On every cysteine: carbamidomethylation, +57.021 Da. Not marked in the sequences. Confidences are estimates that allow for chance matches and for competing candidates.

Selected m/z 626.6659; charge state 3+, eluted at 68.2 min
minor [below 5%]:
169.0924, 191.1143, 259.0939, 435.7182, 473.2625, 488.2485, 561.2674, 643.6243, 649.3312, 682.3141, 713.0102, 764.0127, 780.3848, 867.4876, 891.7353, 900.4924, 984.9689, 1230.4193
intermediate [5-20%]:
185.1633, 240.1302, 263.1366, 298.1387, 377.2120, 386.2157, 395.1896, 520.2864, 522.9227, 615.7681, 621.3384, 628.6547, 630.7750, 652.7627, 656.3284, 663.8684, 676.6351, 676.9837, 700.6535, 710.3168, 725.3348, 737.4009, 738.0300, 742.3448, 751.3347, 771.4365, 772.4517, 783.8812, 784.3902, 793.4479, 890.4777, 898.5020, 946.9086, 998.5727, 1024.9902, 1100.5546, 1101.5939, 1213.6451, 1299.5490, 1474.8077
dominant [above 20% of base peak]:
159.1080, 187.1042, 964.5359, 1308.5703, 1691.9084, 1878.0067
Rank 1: VSAFFLLEAEPEEIRK
Assignment confidence: 90%
Calculated monoisotopic mass: 1876.9935 Da
Share of listed intensity explained: 34%
Backbone bonds with an ion: 7 of 15
From protein: Adenylate kinase (adkA, A0A1N5VZU7)
Protein positions: 104-119
Taxon: Cuniculiplasma divulgatum
Measured neutral mass: 1876.976 Da
Assigned peaks:
* 187.1042 = b2
* 240.1302 = b3-18
* 377.2120 = y6-18^2
* 386.2157 = y6^2
* 663.8684 = y11^2
* 737.4009 = y12^2
* 771.4365 = y6
* 900.4924 = y7
* 1100.5546 = y9
* 1213.6451 = y10
* 1691.9084 = y14
* 1878.0067 = prec

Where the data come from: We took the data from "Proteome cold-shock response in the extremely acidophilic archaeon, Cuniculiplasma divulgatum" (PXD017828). The sample under study is from Cuniculiplasma divulgatum. Sample conditions: strain: S5 (JCM 30642T); material: cells; medium: modified DSMZ medium 88. Protease for the digest: trypsin.